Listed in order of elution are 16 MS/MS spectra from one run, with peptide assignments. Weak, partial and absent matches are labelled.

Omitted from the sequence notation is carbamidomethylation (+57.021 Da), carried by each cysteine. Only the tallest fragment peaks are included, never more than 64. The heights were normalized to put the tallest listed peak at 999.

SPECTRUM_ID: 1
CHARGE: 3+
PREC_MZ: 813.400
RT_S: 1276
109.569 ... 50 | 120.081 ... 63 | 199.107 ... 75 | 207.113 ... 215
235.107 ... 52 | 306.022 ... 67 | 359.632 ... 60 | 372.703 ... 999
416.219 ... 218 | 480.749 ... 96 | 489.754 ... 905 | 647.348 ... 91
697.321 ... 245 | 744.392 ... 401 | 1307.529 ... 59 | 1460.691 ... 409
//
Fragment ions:
647.348 y5
1307.529 b11
120.081 Imm-F
Proposed peptide: AFDHENTSELYKELLENEKK picked at isotope +1
Assignment confidence: 40%
Runners-up: AFDHEN(deam)TSELYKELLENEKK (10%)
The extra dalton could be deamidation or an isotope peak.
Neutral mass: 2437.178 Da (M+1 peak)

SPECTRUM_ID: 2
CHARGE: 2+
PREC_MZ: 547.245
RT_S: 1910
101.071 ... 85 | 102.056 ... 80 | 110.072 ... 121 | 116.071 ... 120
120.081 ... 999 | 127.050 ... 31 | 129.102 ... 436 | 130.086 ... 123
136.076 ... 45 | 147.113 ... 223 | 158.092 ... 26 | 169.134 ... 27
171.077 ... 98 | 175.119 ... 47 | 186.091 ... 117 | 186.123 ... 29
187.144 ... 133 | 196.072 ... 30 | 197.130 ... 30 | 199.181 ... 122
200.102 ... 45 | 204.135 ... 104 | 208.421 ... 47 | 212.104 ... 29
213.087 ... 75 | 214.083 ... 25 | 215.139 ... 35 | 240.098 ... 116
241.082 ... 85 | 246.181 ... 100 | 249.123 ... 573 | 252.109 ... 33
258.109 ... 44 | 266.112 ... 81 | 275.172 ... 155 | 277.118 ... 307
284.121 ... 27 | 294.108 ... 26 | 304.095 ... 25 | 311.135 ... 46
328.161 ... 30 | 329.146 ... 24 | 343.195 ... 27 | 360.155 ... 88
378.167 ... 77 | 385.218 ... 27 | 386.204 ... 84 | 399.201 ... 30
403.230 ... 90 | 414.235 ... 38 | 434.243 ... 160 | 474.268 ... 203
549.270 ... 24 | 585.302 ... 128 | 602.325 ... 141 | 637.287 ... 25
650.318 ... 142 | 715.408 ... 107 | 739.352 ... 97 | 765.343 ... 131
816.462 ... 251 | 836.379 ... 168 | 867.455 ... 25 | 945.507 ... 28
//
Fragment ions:
147.113 y1
246.181 y2
434.243 y4
549.270 y5
650.318 y6
765.343 y7
836.379 y8
258.109 b2
329.146 b3
129.102 y1-H2O
130.086 y1-NH3
240.098 b2-H2O
241.082 b2-NH3
311.135 b3-H2O
116.071 a1
304.095 int(DGM)
Proposed peptide: (ac)-TNADTDGMVK
Assignment confidence: 80%
Runners-up: none found
Neutral mass: 1092.475 Da

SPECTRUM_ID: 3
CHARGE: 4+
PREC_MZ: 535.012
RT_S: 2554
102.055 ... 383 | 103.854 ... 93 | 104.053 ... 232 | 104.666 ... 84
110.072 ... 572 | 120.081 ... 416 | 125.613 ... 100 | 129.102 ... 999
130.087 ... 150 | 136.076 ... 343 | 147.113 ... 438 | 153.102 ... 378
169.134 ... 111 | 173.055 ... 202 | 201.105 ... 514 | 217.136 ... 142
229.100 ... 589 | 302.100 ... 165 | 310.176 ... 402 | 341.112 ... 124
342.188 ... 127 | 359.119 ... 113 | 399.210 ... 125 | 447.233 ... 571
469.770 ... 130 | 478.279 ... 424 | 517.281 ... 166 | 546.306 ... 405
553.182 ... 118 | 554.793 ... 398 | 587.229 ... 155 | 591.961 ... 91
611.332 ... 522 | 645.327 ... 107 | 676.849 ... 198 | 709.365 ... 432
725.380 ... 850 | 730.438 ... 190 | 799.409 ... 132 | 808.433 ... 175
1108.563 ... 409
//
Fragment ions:
147.113 y1
310.176 y2
447.233 y3
546.306 y4
709.365 y5
808.433 y6
1108.563 y9
554.793 y9++
611.332 y10++
676.849 y11++
725.380 y12++
587.229 b6
130.087 y1-NH3
517.281 y8-H2O++
129.102 a2
173.055 int(GN(deam))
201.105 int(PM-CO)
229.100 int(PM)
302.100 int(N(deam)GE)
359.119 int(GN(deam)GE)
102.055 Imm-E
104.053 Imm-M
110.072 Imm-H
136.076 Imm-Y
Proposed peptide: VGN(deam)GEETPMIGDKVYVHYK
Assignment confidence: 90%
Runners-up: none found
Elemental formula: C95H145N23O31S | Calculated mass: 2136.0198 Da | Share of listed intensity explained: 76% | Backbone bonds with an ion: 11 of 18 | Neutral mass: 2136.019 Da

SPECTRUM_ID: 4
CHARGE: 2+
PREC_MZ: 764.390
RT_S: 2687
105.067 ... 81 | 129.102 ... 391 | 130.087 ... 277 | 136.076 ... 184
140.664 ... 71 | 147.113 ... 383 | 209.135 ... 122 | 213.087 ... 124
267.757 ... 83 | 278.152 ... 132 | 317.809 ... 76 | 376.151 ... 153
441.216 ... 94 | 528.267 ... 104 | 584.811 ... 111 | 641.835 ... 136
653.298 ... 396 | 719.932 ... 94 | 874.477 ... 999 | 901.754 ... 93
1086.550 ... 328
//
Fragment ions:
147.113 y1
278.152 y2
441.216 y3
653.298 y5
874.477 b7
1086.550 b9
129.102 y1-H2O
130.087 y1-NH3
376.151 y6-NH3++
213.087 int(DP)
136.076 Imm-Y
Proposed peptide: VRVQLYDPDYMK picked at isotope +1
Assignment confidence: 90%
Runners-up: none found
Elemental formula: C69H107N17O20S | Calculated mass: 1525.7599 Da | Share of listed intensity explained: 78% | Backbone bonds with an ion: 4 of 11 | Neutral mass: 1526.765 Da (M+1 peak)

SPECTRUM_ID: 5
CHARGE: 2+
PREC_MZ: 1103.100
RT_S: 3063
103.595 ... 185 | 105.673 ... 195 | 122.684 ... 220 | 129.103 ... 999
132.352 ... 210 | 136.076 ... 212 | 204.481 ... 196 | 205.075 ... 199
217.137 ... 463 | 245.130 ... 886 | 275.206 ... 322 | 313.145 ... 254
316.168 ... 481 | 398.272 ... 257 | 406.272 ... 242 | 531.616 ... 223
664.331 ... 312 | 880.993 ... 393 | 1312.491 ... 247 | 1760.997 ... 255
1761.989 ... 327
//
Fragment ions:
275.206 y2
1760.997 y15
880.993 y15++
245.130 b2
316.168 b3
664.331 b12++
129.103 y1-H2O
217.137 a2
136.076 Imm-Y
1761.989 y15 M+1
Proposed peptide: MLAQPLKDSDVEVYNIIKK picked at isotope +1
Assignment confidence: 70%
Runners-up: MLAQ(deam)PLKDSDVEVYNIIKK (15%)
The extra dalton could be deamidation or an isotope peak.
Neutral mass: 2204.185 Da (M+1 peak)

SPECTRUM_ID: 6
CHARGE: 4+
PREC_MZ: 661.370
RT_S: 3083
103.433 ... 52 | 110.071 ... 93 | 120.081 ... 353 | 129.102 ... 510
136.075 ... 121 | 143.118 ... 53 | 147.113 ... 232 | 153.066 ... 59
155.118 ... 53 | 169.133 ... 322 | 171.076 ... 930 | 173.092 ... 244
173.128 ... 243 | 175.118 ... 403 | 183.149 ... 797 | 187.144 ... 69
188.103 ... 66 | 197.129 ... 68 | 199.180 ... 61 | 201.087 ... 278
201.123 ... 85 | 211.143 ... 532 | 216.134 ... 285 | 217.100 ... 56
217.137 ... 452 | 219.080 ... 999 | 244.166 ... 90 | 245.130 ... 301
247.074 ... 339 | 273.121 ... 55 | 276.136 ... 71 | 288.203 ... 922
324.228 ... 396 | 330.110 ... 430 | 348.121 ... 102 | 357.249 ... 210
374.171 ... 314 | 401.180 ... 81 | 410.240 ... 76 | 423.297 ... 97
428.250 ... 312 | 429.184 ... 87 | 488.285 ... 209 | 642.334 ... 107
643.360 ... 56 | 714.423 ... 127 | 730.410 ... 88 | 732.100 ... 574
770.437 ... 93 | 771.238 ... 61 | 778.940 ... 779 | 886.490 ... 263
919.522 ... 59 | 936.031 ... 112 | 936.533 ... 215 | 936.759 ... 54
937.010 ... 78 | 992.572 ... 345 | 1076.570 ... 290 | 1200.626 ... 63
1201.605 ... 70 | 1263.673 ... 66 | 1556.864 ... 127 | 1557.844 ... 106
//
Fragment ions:
147.113 y1
357.249 y3
730.410 y13++
1556.864 y14
778.940 y14++
886.490 y16++
936.031 y17++
992.572 y18++
732.100 y20+++
247.074 b2
348.121 b3
129.102 y1-H2O
330.110 b3-H2O
429.184 b4-H2O
219.080 a2
324.228 int(PIL)
410.240 int(SKPP)
423.297 int(VPIL)
120.081 Imm-F
936.533 y17++ M+1
Proposed peptide: DMTVPILVSKPPVFTGKDKTEPIK picked at isotope +2
Assignment confidence: 90%
Runners-up: none found
Elemental formula: C121H202N28O35S | Calculated mass: 2639.4608 Da | Share of listed intensity explained: 42% | Backbone bonds with an ion: 10 of 23 | Neutral mass: 2641.451 Da (M+2 peak)

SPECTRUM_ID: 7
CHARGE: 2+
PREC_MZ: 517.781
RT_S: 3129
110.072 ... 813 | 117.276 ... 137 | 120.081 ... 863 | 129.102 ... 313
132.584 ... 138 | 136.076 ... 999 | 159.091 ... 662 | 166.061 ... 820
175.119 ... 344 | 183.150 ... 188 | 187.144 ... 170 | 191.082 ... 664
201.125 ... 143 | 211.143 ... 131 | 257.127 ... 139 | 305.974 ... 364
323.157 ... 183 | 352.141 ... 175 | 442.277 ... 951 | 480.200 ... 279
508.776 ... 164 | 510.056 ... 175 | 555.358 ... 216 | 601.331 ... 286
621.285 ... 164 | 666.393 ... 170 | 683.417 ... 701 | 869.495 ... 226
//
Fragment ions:
175.119 y1
442.277 y4
555.358 y5
683.417 y6
869.495 y7
166.061 b1
352.141 b2
480.200 b3
666.393 y6-NH3
508.776 prec-H2O++
183.150 int(IP-CO)
211.143 int(IP)
110.072 Imm-H
159.091 Imm-W
Proposed peptide: (fo)-HWQIPLGR
Assignment confidence: 85%
Runners-up: none found
Elemental formula: C48H71N15O11 | Calculated mass: 1033.5457 Da | Share of listed intensity explained: 55% | Backbone bonds with an ion: 5 of 7 | Neutral mass: 1033.547 Da

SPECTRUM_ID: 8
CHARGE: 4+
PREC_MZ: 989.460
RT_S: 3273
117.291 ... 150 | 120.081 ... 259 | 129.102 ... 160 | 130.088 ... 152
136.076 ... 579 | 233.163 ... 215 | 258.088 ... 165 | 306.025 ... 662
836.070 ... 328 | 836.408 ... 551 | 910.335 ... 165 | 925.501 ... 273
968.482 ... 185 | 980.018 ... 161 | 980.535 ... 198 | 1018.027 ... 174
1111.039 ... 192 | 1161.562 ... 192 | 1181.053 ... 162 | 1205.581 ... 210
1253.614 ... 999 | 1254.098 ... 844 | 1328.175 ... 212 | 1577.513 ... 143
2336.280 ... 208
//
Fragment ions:
968.482 y17++
1018.027 y18++
1111.039 y20++
1161.562 y21++
1253.614 y23++
836.070 y23+++
129.102 y1-H2O
130.088 y1-NH3
233.163 a2
258.088 int(PC)
120.081 Imm-F
136.076 Imm-Y
836.408 y23+++ M+1
Proposed peptide: FLPCSSYIDSYDPSTGEVYCRVPNSGKDEIEAAVK picked at isotope +1
Assignment confidence: 60%
Runners-up: none found
Neutral mass: 3953.811 Da (M+1 peak)

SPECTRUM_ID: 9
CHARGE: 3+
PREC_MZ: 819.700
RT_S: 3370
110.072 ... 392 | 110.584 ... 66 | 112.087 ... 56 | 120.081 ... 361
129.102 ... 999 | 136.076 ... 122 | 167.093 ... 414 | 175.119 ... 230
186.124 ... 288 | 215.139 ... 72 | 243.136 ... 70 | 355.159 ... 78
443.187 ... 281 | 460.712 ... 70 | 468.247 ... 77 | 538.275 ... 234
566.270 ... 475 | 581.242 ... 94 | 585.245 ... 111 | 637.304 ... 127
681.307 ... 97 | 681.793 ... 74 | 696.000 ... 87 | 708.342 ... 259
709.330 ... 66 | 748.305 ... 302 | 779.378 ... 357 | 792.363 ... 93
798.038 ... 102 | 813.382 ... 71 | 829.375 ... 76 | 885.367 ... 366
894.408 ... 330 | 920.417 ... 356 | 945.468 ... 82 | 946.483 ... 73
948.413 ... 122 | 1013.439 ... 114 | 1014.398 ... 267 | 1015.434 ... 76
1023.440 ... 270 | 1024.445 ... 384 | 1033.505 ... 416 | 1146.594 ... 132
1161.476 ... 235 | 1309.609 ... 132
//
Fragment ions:
175.119 y1
585.245 y4
748.305 y5
885.367 y6
443.187 y6++
1161.476 y8
581.242 y8++
681.307 y10++
948.413 y14++
129.102 a2
798.038 prec-CH4SO+++
110.072 Imm-H
112.087 Imm-R-NH3
120.081 Imm-F
136.076 Imm-Y
Proposed peptide: VGM(ox)KEYELESLFEHYCYSR picked at isotope +1
Assignment confidence: 90%
Runners-up: none found
Elemental formula: C109H158N26O35S2 | Calculated mass: 2455.0824 Da | Share of listed intensity explained: 41% | Backbone bonds with an ion: 7 of 18 | Neutral mass: 2456.078 Da (M+1 peak)

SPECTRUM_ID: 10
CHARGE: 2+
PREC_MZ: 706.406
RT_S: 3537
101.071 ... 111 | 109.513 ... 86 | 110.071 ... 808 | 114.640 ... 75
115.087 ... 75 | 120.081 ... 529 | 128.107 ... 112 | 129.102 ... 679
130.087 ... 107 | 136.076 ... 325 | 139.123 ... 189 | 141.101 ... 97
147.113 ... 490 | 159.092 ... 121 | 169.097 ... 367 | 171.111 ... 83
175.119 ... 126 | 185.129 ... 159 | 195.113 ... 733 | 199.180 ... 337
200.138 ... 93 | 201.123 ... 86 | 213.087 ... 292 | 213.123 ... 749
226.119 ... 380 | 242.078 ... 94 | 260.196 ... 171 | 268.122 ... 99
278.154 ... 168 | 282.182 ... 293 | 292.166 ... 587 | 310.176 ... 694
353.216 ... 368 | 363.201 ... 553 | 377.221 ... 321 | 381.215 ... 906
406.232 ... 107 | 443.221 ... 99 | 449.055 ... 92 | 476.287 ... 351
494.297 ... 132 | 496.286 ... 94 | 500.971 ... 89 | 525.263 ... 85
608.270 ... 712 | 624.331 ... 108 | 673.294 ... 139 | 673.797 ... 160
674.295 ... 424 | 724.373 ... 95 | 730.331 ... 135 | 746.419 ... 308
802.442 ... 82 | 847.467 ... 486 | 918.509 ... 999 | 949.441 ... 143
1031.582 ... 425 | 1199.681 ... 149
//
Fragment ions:
147.113 y1
278.154 y2
377.221 y3
476.287 y4
746.419 y7
847.467 y8
918.509 y9
1031.582 y10
1199.681 y12
213.123 b2
310.176 b3
381.215 b4
494.297 b5
129.102 y1-H2O
130.087 y1-NH3
195.113 b2-H2O
292.166 b3-H2O
363.201 b4-H2O
128.107 a1
185.129 a2
282.182 a3
353.216 a4
141.101 int(PA-CO)
169.097 int(PA)
226.119 int(GPA)
Proposed peptide: (ac)-LGPALATGNVVVMK
Assignment confidence: 90%
Runners-up: none found
Elemental formula: C63H110N16O18S | Calculated mass: 1410.7905 Da | Share of listed intensity explained: 63% | Backbone bonds with an ion: 10 of 13 | Neutral mass: 1410.797 Da

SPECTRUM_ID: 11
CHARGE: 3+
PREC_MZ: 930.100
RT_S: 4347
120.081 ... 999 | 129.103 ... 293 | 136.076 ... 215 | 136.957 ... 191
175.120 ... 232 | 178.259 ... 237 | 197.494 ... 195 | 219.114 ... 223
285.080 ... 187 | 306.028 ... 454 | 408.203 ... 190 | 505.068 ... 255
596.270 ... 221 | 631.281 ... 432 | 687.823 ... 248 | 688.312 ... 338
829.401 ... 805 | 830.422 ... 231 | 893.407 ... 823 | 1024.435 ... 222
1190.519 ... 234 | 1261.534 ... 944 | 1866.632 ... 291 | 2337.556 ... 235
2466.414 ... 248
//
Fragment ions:
175.120 y1
893.407 y8
1190.519 b10
1261.534 b11
631.281 b11++
687.823 b12++
219.114 int(FA)
120.081 Imm-F
136.076 Imm-Y
Proposed peptide: AVLDYHDDNFAIVFAAMGVNM(ox)ETAR picked at isotope +2
Assignment confidence: 85%
Runners-up: none found
Elemental formula: C122H184N32O39S2 | Calculated mass: 2785.2840 Da | Share of listed intensity explained: 49% | Backbone bonds with an ion: 5 of 24 | Neutral mass: 2787.278 Da (M+2 peak)

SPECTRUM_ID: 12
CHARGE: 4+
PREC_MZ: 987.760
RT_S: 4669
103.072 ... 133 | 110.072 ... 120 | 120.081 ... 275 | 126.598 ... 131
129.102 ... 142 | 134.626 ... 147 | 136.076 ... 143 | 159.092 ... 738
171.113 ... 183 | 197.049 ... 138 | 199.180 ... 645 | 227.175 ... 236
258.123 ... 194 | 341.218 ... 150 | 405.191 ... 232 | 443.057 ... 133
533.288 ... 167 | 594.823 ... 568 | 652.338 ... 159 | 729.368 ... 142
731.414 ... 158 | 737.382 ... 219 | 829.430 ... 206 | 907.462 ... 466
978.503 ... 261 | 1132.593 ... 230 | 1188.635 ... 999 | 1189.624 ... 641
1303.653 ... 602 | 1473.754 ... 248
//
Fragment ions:
907.462 y7
978.503 y8
1188.635 y10
594.823 y10++
1303.653 y11
652.338 y11++
1473.754 y13
737.382 y13++
227.175 b2
341.218 b3
199.180 a2
171.113 int(GL)
258.123 int(AW)
405.191 int(AWF)
120.081 Imm-F
136.076 Imm-Y
159.092 Imm-W
Proposed peptide: LLNYAGEVPREEEDGLVAWFALGIDPIAAEEFKQR picked at isotope +2
Assignment confidence: 60%
Runners-up: none found
Neutral mass: 3947.011 Da (M+2 peak)

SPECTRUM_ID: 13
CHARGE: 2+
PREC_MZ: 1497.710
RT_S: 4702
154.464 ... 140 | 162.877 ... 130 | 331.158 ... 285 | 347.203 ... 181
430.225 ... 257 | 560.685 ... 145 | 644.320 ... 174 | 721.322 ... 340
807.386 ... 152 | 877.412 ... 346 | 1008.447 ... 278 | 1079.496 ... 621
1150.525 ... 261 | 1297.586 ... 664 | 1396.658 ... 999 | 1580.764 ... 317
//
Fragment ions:
347.203 y3
721.322 y6
877.412 y8
1008.447 y9
1079.496 y10
1150.525 y11
1297.586 y12
1396.658 y13
1580.764 y15
331.158 b3
430.225 b4
644.320 b6
807.386 b7
Proposed peptide: SKDVVDYSEENFAIVFAAMGVNMETAR picked at isotope +1
Assignment confidence: 95%
Runners-up: none found
Elemental formula: C130H201N33O44S2 | Calculated mass: 2992.3947 Da | Share of listed intensity explained: 92% | Backbone bonds with an ion: 13 of 26 | Neutral mass: 2993.405 Da (M+1 peak)

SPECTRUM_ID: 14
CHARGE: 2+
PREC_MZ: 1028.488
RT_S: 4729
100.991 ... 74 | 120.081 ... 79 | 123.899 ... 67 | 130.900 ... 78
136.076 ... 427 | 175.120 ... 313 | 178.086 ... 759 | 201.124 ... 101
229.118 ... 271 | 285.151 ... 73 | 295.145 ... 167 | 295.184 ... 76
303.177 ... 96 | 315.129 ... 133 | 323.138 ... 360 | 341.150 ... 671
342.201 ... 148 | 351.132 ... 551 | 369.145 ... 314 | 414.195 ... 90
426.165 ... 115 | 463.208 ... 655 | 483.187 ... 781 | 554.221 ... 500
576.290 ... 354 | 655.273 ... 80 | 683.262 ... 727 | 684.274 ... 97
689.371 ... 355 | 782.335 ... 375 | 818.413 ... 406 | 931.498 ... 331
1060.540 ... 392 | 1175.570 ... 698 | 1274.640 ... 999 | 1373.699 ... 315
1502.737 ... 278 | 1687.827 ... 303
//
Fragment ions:
175.120 y1
303.177 y2
463.208 y3
576.290 y4
689.371 y5
818.413 y6
931.498 y7
1060.540 y8
1175.570 y9
1274.640 y10
1373.699 y11
1502.737 y12
1687.827 y15
369.145 b2
426.165 b3
483.187 b4
554.221 b5
683.262 b6
782.335 b7
351.132 b2-H2O
178.086 a1
341.150 a2
655.273 a6
201.124 int(EV-CO)
229.118 int(EV)
315.129 int(GGAE)
136.076 Imm-Y
Proposed peptide: (ac)-YYGGAEVVDEIELLCQR
Assignment confidence: 90%
Runners-up: none found
Elemental formula: C90H138N22O31S | Calculated mass: 2054.9619 Da | Share of listed intensity explained: 90% | Backbone bonds with an ion: 15 of 16 | Neutral mass: 2054.961 Da

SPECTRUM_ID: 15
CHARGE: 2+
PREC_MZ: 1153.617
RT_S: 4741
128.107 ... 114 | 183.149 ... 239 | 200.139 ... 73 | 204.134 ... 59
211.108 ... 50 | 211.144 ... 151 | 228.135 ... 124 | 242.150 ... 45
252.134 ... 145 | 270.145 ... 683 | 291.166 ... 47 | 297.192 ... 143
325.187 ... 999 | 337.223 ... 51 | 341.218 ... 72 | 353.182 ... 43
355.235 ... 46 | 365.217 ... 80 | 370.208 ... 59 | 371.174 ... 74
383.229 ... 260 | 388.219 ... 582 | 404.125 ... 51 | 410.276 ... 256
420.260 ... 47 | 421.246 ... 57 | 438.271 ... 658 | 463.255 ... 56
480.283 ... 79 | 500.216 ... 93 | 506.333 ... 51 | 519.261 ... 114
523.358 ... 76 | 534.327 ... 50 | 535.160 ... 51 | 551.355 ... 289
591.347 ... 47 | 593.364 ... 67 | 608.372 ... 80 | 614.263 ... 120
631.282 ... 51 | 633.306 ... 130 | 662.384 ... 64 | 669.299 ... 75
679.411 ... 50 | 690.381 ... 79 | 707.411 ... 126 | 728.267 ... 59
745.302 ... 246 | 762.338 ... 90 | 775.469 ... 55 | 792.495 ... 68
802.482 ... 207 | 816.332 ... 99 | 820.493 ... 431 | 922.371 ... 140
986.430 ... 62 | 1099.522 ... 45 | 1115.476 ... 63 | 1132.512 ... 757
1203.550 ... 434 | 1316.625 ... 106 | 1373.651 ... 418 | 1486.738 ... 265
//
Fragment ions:
204.134 y2
291.166 y3
388.219 y4
519.261 y5
633.306 y6
762.338 y7
922.371 y8
1132.512 y10
1203.550 y11
1316.625 y12
1373.651 y13
1486.738 y14
270.145 b2
383.229 b3
480.283 b4
593.364 b5
707.411 b6
820.493 b7
370.208 y4-H2O
1115.476 y10-NH3
252.134 b2-H2O
365.217 b3-H2O
463.255 b4-NH3
690.381 b6-NH3
802.482 b7-H2O
128.107 a1
242.150 a2
355.235 a3
679.411 a6
792.495 a7
183.149 int(LP-CO)
200.139 int(NL-CO)
211.144 int(LP)
228.135 int(NL)
325.187 int(NLP)
341.218 int(INI)
371.174 int(PLC)
404.125 int(CEN)
438.271 int(NLPI)
500.216 int(PLCE)
535.160 int(CENM)
551.355 int(PINII)
608.372 int(PINIIG)
614.263 int(PLCEN)
745.302 int(PLCENM)
Proposed peptide: (ac)-LNLPINIIGLAPLCENMPSGK
Assignment confidence: 70%
Runners-up: none found
Neutral mass: 2305.219 Da

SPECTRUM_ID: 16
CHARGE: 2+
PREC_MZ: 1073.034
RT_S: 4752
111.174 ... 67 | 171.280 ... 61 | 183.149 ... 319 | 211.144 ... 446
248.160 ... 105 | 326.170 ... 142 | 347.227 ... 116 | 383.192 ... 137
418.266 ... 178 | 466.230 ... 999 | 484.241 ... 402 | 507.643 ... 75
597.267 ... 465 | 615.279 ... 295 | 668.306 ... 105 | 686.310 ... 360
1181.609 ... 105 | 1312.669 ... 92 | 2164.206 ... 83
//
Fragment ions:
248.160 y2
347.227 y3
418.266 y4
1312.669 y12
211.144 b2
326.170 b3
383.192 b4
484.241 b5
615.279 b6
686.310 b7
466.230 b5-H2O
597.267 b6-H2O
668.306 b7-H2O
183.149 a2
Proposed peptide: (+26)-IADGTMAFMFESSLSLAVTK
Assignment confidence: 90%
Runners-up: none found
Calculated mass: 2144.0534 Da | Share of listed intensity explained: 91% | Backbone bonds with an ion: 10 of 19 | Neutral mass: 2144.053 Da

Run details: Sample: Homo sapiens. The sample: run type: fraction series; material: kidney cortex biopsy, pooled; fraction: gel slice 13. Digestion: trypsin. MS instrument: Q Exactive HF.